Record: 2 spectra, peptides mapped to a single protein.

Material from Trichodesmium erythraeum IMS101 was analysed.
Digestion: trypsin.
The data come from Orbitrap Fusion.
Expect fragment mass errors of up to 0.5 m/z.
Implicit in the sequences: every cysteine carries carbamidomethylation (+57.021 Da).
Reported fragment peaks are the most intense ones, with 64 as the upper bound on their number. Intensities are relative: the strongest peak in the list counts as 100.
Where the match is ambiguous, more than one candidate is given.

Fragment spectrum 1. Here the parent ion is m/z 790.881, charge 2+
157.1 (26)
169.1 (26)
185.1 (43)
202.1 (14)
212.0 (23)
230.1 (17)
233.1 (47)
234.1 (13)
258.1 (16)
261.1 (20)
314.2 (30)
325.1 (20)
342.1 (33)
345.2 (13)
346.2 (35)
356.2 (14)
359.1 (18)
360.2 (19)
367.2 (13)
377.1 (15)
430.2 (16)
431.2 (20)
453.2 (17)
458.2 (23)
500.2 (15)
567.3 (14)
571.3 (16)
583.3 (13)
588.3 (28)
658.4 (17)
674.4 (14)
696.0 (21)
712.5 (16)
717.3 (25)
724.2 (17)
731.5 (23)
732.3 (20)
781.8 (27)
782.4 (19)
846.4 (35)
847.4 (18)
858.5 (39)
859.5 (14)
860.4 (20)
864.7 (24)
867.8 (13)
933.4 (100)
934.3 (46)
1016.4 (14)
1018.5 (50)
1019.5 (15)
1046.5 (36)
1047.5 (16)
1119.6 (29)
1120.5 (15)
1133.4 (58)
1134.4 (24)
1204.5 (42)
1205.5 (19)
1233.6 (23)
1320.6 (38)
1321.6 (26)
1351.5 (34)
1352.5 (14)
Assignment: QTFASISEELENGR [very strong, 99%]
Annotated peaks: y3 +NGR at 346.2, y5 +LE at 588.3, y6 +E at 717.3, y7 +E at 846.4, y8 +S at 933.4, y9 +I at 1046.5, y10 +S at 1133.4, y10++ at 567.3, y11 +A at 1204.5, y12 +F at 1351.5, b2 +QT at 230.1, b3 +F at 377.1, y1-H2O at 157.1, y5-NH3 at 571.3, b2-H2O at 212.0, b3-H2O at 359.1, b3-NH3 at 360.2, b4-H2O at 430.2, b4-NH3 at 431.2, a2 at 202.1, y4-NH3 or y8-H2O++ at 458.2, prec-H2O++ at 781.8, y8 iso1 at 934.3, y9 iso1 at 1047.5, y10 iso1 at 1134.4, y11 iso1 at 1205.5, y12 iso1 at 1352.5

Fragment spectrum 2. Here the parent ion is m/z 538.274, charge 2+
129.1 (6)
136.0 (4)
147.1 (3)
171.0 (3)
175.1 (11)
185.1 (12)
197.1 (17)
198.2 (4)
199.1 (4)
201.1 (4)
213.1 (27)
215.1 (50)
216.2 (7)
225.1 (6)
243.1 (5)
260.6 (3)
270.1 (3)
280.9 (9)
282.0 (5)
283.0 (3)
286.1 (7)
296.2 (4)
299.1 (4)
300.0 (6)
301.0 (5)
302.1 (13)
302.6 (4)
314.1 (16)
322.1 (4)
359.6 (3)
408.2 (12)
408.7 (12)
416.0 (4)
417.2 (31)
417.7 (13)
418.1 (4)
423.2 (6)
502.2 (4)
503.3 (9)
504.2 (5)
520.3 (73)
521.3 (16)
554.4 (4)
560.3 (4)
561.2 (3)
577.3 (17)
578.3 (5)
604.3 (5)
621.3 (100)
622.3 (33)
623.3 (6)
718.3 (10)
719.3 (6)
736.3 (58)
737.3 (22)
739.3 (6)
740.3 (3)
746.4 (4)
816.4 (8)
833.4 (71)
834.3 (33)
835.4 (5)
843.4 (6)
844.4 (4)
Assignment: ELPDTPTFR [very strong, 99%]
Annotated peaks: y1 +R at 175.1, y3 +TF at 423.2, y4 +P at 520.3, y4++ at 260.6, y5 +T at 621.3, y6 +D at 736.3, y7 +P at 833.4, y7++ at 417.2, b2 +EL at 243.1, y4-H2O at 502.2, y4-NH3 at 503.3, y5-NH3 at 604.3, y5-H2O++ at 302.1, y6-H2O at 718.3, y7-NH3 at 816.4, y7-H2O++ at 408.2, b2-H2O at 225.1, a2 at 215.1, y4 iso1 at 521.3, y5 iso1 at 622.3, y6 iso1 at 737.3, y7 iso1 at 834.3

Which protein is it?
TauD/TfdA-like domain-containing protein (Tery_3125, Q10ZR7).

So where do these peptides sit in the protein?
QTFASISEELENGR (55-68), ELPDTPTFR (301-309).

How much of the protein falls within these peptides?
23 of its 368 residues (6%).